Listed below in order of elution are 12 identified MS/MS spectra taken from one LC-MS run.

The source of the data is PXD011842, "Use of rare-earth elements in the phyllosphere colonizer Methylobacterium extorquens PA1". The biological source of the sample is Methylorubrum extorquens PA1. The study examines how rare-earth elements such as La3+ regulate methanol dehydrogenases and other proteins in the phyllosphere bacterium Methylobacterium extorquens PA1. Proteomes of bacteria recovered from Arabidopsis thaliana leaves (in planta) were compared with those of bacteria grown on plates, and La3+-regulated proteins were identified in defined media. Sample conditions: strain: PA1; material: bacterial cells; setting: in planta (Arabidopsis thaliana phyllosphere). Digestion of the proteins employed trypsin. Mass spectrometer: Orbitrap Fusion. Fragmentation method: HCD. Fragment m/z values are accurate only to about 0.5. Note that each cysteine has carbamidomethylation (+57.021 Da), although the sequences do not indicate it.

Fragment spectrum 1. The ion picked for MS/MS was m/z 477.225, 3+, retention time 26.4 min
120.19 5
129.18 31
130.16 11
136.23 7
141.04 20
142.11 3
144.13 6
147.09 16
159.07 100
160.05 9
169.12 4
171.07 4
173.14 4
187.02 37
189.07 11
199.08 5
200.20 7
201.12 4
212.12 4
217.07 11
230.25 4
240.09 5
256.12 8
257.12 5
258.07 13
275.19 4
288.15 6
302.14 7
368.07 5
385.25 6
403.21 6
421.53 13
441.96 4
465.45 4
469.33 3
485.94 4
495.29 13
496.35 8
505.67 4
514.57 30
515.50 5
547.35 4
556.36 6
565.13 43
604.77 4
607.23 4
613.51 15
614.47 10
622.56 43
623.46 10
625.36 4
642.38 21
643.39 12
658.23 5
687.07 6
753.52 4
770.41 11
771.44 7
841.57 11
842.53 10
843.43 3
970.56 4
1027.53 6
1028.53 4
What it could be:
  DADTGEAKFGYQK (0.99)
Intensity explained: 63%; Backbone bonds with an ion: 10 of 12; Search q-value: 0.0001
Peak assignments:
* 147.09 = y1+ +K
* 275.19 = y2+ +Q
* 495.29 = y4+ +GY
* 642.38 = y5+ +F
* 770.41 = y6+ +K
* 841.57 = y7+ +A
* 421.53 = y7++
* 970.56 = y8+ +E
* 485.94 = y8++
* 1027.53 = y9+ +G
* 514.57 = y9++
* 565.13 = y10++ +T
* 622.56 = y11++ +D
* 187.02 = b2+ +DA
* 302.14 = b3+ +D
* 403.21 = b4+ +T
* 129.18 = y1-H2O+
* 625.36 = y5-NH3+
* 613.51 = y11-H2O++
* 169.12 = b2-H2O+
* 159.07 = a2+
* 120.19 = Imm-F
* 136.23 = Imm-Y
* 771.44 = y6+ isotope
* 1028.53 = y9+ isotope

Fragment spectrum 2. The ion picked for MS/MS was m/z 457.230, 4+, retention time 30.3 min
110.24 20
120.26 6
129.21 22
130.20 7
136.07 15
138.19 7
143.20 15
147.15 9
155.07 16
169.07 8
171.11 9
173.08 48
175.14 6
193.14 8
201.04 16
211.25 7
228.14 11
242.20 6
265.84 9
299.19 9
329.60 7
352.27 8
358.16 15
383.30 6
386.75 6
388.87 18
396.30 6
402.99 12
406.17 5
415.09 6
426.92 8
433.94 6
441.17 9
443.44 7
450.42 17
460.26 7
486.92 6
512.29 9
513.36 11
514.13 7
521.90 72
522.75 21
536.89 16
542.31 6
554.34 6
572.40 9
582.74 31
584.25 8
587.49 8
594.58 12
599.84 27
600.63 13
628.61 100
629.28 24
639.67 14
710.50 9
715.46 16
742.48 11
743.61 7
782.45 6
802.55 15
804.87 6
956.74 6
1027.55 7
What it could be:
  AEQGYIHAGPSGAGHFVK (0.99)
Intensity explained: 42%; Backbone bonds with an ion: 11 of 17; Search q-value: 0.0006
Peak assignments:
* 147.15 = y1+ +K
* 265.84 = y4++ +HFV
* 587.49 = y5+ +G
* 715.46 = y7+ +GA
* 802.55 = y8+ +S
* 450.42 = y9++ +P
* 956.74 = y10+ +G
* 1027.55 = y11+ +A
* 582.74 = y12++ +H
* 639.67 = y13++ +I
* 201.04 = b2+ +AE
* 129.21 = y1-H2O+
* 228.14 = y2-H2O+
* 512.29 = y4-H2O+
* 521.90 = b16-H2O+++
* 173.08 = a2+
* 358.16 = y7++ or a4+
* 110.24 = Imm-H
* 120.26 = Imm-F
* 136.07 = Imm-Y

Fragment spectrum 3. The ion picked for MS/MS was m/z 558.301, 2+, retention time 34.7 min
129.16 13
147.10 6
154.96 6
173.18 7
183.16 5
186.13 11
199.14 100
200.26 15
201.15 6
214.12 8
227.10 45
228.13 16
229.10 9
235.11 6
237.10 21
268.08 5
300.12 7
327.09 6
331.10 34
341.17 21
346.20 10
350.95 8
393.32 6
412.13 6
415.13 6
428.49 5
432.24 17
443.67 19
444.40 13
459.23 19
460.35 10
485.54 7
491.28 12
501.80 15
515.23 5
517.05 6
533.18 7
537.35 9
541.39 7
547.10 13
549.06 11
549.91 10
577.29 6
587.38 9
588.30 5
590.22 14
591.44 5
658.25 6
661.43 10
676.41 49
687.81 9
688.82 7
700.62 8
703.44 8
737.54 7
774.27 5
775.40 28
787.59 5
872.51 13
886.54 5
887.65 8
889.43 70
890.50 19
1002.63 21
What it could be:
  ILNVEDTPSK (0.99)
Intensity explained: 53%; Backbone bonds with an ion: 8 of 9; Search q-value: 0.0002
Peak assignments:
* 147.10 = y1+ +K
* 331.10 = y3+ +PS
* 432.24 = y4+ +T
* 547.10 = y5+ +D
* 676.41 = y6+ +E
* 775.40 = y7+ +V
* 889.43 = y8+ +N
* 1002.63 = y9+ +L
* 501.80 = y9++
* 227.10 = b2+ +IL
* 341.17 = b3+ +N
* 129.16 = y1-H2O+
* 415.13 = y4-NH3+
* 658.25 = y6-H2O+
* 199.14 = a2+
* 541.39 = a5+
* 890.50 = y8+ isotope

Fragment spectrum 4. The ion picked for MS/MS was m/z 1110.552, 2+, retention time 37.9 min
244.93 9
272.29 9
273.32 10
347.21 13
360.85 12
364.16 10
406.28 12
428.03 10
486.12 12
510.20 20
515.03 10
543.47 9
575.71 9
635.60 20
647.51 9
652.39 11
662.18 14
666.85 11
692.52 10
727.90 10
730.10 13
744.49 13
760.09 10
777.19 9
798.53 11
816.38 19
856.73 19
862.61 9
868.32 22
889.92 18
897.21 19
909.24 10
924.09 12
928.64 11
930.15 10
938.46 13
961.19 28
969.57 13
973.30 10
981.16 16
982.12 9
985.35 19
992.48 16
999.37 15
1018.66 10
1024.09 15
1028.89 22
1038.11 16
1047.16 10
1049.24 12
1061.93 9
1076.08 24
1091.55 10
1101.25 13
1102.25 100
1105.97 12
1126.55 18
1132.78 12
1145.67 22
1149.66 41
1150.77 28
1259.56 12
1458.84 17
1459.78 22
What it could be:
  AIDADFEKADSKNPAHYSIK (0.90)
Intensity explained: 22%; Backbone bonds with an ion: 5 of 19; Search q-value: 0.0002
Peak assignments:
* 347.21 = y3+ +SIK
* 510.20 = y4+ +Y
* 1259.56 = y11+
* 1458.84 = y13+ +KA
* 486.12 = b5+
* 961.19 = b9+
* 1101.25 = precursor-H2O++
* 1102.25 = precursor-NH3++

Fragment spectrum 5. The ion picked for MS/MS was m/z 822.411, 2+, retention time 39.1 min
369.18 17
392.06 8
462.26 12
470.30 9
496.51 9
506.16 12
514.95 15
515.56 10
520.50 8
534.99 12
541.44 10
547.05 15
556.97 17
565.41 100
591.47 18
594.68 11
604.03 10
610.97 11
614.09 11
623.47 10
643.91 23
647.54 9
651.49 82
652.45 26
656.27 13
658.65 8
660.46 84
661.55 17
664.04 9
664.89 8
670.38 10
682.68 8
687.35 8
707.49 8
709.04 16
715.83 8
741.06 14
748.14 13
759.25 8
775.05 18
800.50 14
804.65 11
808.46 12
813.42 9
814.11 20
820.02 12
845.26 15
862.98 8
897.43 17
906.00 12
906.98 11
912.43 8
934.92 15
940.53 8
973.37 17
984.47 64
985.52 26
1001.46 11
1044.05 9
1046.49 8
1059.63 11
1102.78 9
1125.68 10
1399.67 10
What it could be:
  VQDGDTPRDPVAFAR (0.90)
Intensity explained: 39%; Backbone bonds with an ion: 4 of 14; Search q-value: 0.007
Peak assignments:
* 660.46 = y6+
* 565.41 = y10++
* 651.49 = y12++ +GD
* 709.04 = y13++ +D
* 984.47 = b9+
* 514.95 = b5+ or y9++
* 813.42 = precursor-H2O++
* 661.55 = y6+ isotope
* 985.52 = b9+ isotope

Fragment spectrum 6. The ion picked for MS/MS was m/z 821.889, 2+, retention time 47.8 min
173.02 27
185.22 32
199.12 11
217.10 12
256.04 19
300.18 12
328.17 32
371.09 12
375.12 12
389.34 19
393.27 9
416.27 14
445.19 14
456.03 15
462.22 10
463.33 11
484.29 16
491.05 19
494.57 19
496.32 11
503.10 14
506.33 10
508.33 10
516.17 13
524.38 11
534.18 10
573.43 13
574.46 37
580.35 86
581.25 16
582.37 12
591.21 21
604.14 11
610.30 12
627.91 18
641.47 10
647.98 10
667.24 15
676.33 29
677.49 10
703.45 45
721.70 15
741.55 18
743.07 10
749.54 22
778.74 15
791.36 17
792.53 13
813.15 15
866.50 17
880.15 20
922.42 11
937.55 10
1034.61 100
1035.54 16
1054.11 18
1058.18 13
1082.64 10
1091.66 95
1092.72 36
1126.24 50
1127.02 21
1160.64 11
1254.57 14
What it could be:
  ATTDYGPAYEASGAIR (0.99)
Intensity explained: 37%; Backbone bonds with an ion: 9 of 15; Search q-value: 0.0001
Peak assignments:
* 416.27 = y4+
* 574.46 = y6+ +AS
* 703.45 = y7+ +E
* 866.50 = y8+ +Y
* 937.55 = y9+ +A
* 1034.61 = y10+ +P
* 1091.66 = y11+ +G
* 1254.57 = y12+ +Y
* 627.91 = y12++
* 173.02 = b2+ +AT
* 389.34 = b4+ +TD
* 922.42 = b9-H2O+
* 524.38 = a5+
* 813.15 = precursor-H2O++
* 1035.54 = y10+ isotope
* 1092.72 = y11+ isotope

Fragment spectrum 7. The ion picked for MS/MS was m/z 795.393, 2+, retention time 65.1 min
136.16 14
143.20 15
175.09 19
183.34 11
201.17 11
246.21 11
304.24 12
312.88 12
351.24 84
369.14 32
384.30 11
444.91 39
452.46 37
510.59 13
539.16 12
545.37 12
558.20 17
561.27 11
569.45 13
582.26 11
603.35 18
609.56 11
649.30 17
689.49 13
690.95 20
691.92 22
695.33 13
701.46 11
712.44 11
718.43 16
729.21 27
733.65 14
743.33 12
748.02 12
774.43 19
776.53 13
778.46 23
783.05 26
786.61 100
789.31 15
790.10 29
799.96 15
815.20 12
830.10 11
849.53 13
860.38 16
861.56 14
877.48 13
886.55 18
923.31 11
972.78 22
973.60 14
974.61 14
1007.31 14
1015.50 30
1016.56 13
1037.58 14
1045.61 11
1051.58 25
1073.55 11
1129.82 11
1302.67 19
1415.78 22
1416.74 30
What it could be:
  [Gln->pyro-Glu]-QAMMLESDRASVLR (0.99)
Intensity explained: 34%; Backbone bonds with an ion: 9 of 13; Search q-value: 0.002
Peak assignments:
* 175.09 = y1+ +R
* 545.37 = y5+
* 701.46 = y6+ +R
* 452.46 = y8++ +SD
* 183.34 = b2+ +[Gln->pyro-Glu]-QA
* 444.91 = b4+ +MM
* 558.20 = b5+ +L
* 774.43 = b7+ +ES
* 1045.61 = b9+ +DR
* 1302.67 = b12+ +ASV
* 1415.78 = b13+ +L
* 369.14 = y3-H2O+
* 886.55 = y8-NH3+
* 1015.50 = y9-NH3+
* 786.61 = precursor-H2O++
* 1016.56 = y9-NH3+ isotope

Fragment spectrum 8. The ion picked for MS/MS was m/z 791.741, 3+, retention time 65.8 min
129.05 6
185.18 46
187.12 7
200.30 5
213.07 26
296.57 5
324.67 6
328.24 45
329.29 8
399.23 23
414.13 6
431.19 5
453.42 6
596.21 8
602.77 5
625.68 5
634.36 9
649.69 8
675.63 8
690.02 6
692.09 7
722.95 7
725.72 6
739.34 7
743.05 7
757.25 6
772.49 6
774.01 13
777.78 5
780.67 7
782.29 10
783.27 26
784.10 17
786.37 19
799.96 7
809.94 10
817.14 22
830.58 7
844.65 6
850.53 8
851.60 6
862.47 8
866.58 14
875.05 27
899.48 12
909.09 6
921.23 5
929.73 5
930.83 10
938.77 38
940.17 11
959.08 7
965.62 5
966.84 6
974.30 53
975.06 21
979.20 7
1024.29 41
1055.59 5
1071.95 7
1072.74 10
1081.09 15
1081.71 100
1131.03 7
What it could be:
  LVDVAQDAVIREVDCGTTNGIK (0.99)
Intensity explained: 34%; Backbone bonds with an ion: 7 of 21; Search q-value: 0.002
Peak assignments:
* 431.19 = y4+
* 850.53 = y8+
* 817.14 = y15++
* 938.77 = y17++ +QD
* 974.30 = y18++ +A
* 1081.09 = y20++ +DV
* 213.07 = b2+ +LV
* 328.24 = b3+ +D
* 129.05 = y1-H2O+
* 185.18 = a2+
* 399.23 = a4+
* 851.60 = y8+ isotope

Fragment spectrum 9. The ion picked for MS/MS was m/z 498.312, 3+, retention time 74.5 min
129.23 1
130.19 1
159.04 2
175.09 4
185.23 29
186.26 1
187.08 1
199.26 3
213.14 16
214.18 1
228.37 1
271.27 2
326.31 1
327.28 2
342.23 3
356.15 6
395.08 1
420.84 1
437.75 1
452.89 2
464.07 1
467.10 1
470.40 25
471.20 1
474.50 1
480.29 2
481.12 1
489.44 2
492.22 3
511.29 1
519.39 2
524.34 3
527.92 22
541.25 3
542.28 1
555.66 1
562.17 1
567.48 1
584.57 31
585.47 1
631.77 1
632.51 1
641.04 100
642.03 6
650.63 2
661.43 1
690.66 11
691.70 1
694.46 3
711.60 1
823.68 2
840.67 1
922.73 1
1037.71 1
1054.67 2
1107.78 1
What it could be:
  LVLLDVEGLPIRR (0.99)
Intensity explained: 79%; Backbone bonds with an ion: 9 of 12; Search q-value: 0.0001
Peak assignments:
* 175.09 = y1+ +R
* 541.25 = y4+ +PIR
* 271.27 = y4++
* 356.15 = y6++ +GL
* 470.40 = y8++ +VE
* 527.92 = y9++ +D
* 584.57 = y10++ +L
* 641.04 = y11++ +L
* 690.66 = y12++ +V
* 213.14 = b2+ +LV
* 327.28 = b6++
* 524.34 = y4-NH3+
* 694.46 = y6-NH3+
* 185.23 = a2+
* 542.28 = y4+ isotope

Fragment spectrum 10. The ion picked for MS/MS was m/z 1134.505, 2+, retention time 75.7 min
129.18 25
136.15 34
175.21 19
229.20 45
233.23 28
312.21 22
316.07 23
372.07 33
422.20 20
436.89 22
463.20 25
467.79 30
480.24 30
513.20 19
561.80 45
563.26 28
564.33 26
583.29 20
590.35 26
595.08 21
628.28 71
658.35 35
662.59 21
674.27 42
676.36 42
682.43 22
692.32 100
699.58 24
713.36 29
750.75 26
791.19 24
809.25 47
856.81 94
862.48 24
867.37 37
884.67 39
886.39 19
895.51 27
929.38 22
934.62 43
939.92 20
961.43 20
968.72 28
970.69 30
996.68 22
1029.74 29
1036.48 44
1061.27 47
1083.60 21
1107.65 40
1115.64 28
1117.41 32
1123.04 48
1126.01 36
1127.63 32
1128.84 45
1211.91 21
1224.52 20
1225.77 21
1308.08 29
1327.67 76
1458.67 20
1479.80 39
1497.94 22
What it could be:
  IDSYFYGSDLASSGLPDGM[Oxidation]EK (0.99)
Intensity explained: 21%; Backbone bonds with an ion: 8 of 20; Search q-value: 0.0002
Peak assignments:
* 480.24 = y4+
* 692.32 = y6+ +PD
* 862.48 = y8+ +GL
* 1036.48 = y10+ +SS
* 1107.65 = y11+ +A
* 1479.80 = y15+
* 895.51 = y17++ +FY
* 229.20 = b2+ +ID
* 129.18 = y1-H2O+
* 463.20 = y4-NH3+
* 136.15 = Imm-Y

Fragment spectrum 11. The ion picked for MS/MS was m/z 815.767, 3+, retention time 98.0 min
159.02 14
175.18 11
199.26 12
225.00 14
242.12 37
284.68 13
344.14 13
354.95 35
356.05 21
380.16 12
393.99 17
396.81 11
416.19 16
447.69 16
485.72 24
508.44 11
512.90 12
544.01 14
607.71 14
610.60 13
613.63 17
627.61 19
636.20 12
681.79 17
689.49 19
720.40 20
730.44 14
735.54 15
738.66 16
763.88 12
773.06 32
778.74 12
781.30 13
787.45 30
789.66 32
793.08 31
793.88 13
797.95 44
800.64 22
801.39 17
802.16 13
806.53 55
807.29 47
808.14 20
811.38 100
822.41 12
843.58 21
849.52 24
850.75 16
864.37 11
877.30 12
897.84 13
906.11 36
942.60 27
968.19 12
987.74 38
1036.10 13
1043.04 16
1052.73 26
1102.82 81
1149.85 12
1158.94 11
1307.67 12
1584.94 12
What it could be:
  LQTEYLIDLEDAVVAIRSPDGK (0.90)
Intensity explained: 27%; Backbone bonds with an ion: 8 of 21; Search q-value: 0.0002
Peak assignments:
* 416.19 = y4+
* 843.58 = y8+
* 942.60 = y9+ +V
* 1584.94 = y15+
* 793.08 = y15++
* 849.52 = y16++ +I
* 906.11 = y17++ +L
* 987.74 = y18++ +Y
* 1102.82 = y20++ +TE
* 242.12 = b2+ +LQ
* 730.44 = b6-H2O+
* 720.40 = a6+
* 735.54 = y14++ or y20+++

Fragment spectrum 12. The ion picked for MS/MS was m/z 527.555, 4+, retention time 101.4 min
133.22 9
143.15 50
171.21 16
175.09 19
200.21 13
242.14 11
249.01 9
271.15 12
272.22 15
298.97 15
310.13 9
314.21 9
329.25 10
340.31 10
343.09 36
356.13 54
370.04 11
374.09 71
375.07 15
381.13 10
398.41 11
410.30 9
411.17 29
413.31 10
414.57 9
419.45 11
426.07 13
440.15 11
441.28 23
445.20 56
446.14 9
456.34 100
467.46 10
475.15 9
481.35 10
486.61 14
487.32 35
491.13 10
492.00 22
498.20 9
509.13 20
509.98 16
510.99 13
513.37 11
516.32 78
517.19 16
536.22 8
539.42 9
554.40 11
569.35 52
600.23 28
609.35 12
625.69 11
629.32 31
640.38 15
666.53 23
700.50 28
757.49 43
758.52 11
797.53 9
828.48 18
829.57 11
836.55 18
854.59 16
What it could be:
  GIGTGAAVGLGIAGLAAGAIAAGAAR (0.90)
Intensity explained: 47%; Backbone bonds with an ion: 12 of 25; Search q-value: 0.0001
Peak assignments:
* 175.09 = y1+ +R
* 374.09 = y4+ +GAA
* 445.20 = y5+ +A
* 516.32 = y6+ +A
* 629.32 = y7+ +I
* 700.50 = y8+ +A
* 757.49 = y9+ +G
* 828.48 = y10+ +A
* 171.21 = b2+ +GI
* 329.25 = b4+ +GT
* 797.53 = b10+
* 854.59 = b11+ +G
* 640.38 = b16++
* 356.13 = y4-H2O+
* 609.35 = b8-H2O+
* 836.55 = b11-H2O+
* 143.15 = a2+
* 200.21 = a3+
* 375.07 = y4+ isotope
* 446.14 = y5+ isotope
* 517.19 = y6+ isotope
* 758.52 = y9+ isotope
* 829.57 = y10+ isotope